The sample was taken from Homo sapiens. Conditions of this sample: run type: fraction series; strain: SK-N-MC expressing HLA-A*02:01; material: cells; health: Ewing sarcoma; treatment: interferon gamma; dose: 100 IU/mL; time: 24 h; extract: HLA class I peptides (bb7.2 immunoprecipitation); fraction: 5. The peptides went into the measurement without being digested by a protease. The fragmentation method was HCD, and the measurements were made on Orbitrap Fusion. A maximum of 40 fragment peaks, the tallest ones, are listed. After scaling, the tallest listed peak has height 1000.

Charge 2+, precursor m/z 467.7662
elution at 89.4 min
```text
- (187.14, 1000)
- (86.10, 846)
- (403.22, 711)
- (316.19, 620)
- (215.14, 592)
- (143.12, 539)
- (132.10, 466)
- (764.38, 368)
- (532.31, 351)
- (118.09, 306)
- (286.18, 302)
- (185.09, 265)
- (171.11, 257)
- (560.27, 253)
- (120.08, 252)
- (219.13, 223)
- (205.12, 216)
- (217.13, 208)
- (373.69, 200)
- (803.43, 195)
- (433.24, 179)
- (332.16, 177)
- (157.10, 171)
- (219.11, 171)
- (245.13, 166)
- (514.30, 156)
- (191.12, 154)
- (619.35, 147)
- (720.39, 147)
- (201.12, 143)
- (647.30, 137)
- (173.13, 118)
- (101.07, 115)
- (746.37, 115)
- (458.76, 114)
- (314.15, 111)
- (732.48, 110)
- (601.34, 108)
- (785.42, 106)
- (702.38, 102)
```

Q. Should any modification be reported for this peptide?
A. No modifications to list.

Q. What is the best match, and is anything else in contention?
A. {"TLAFVSPSL": 0.99}

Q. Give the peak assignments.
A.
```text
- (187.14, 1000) [a2+]
- (86.10, 846) [imm(L/I)]
- (403.22, 711) [y4+]
- (316.19, 620) [y3+]
- (215.14, 592) [b2+]
- (143.12, 539) [?]
- (132.10, 466) [y1+]
- (764.38, 368) [?]
- (532.31, 351) [b5+]
- (118.09, 306) [?]
- (286.18, 302) [b3+]
- (185.09, 265) [int(SP)]
- (171.11, 257) [?]
- (560.27, 253) [?]
- (120.08, 252) [imm(F)]
- (219.13, 223) [y2+]
- (205.12, 216) [?]
- (217.13, 208) [?]
- (373.69, 200) [?]
- (803.43, 195) [b8+]
- (433.24, 179) [b4+]
- (332.16, 177) [?]
- (157.10, 171) [int(SP-CO)]
- (219.11, 171) [int(AF)]
- (245.13, 166) [?]
- (514.30, 156) [b5-H2O+]
- (191.12, 154) [int(AF-CO)]
- (619.35, 147) [b6+]
- (720.39, 147) [y7+]
- (201.12, 143) [y2-H2O+]
- (647.30, 137) [?]
- (173.13, 118) [?]
- (101.07, 115) [?]
- (746.37, 115) [?]
- (458.76, 114) [prec-H2O++]
- (314.15, 111) [?]
- (732.48, 110) [?]
- (601.34, 108) [b6-H2O+]
- (785.42, 106) [b8-H2O+]
- (702.38, 102) [y7-H2O+]
```

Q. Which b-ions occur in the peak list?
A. b2, b3, b4, b5, b6 and b8.